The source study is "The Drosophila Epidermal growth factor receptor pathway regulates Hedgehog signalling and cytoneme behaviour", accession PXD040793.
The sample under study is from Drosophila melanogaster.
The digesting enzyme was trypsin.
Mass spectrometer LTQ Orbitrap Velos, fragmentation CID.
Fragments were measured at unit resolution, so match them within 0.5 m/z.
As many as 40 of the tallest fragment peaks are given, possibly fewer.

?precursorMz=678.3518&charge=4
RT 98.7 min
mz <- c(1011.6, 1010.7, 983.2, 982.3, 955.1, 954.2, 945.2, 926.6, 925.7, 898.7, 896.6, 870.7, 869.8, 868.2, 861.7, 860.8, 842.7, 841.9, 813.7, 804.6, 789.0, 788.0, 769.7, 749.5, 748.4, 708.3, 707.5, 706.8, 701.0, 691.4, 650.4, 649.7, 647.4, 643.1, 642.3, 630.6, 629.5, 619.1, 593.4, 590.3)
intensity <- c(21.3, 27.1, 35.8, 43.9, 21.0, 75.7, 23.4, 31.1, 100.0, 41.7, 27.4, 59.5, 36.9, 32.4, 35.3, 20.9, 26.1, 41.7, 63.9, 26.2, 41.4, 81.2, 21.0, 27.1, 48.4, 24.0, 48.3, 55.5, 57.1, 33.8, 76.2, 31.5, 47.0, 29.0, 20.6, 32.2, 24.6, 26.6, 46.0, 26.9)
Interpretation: VHVEQPPQIVRPPWADLTNE[Carbamidomethyl]GDR
How sure: 0.20
Other candidates: VHVEQPPQIVRPPWADLTNEGD[Carbamidomethyl]R [0.20]; VH[Carbamidomethyl]VEQPPQIVRPPWADLTNEGDR [0.10]; VHVE[Carbamidomethyl]QPPQIVRPPWADLTNEGDR [0.10]; something unlisted [0.40]
Measured neutral mass: 2709.378 Da
Peaks accounted for (first sequence): 647.4 = y5, 748.4 = y6, 861.7 = y7, 841.9 = y14^2, 898.7 = y15^2, 593.4 = b5, 691.4 = b12^2, 868.2 = b15^2, 925.7 = b16^2, 982.3 = b17^2, 1010.7 = b9-H2O, 642.3 = y16^3 or b11^2, 749.5 = y6+i, 1011.6 = b9-H2O+i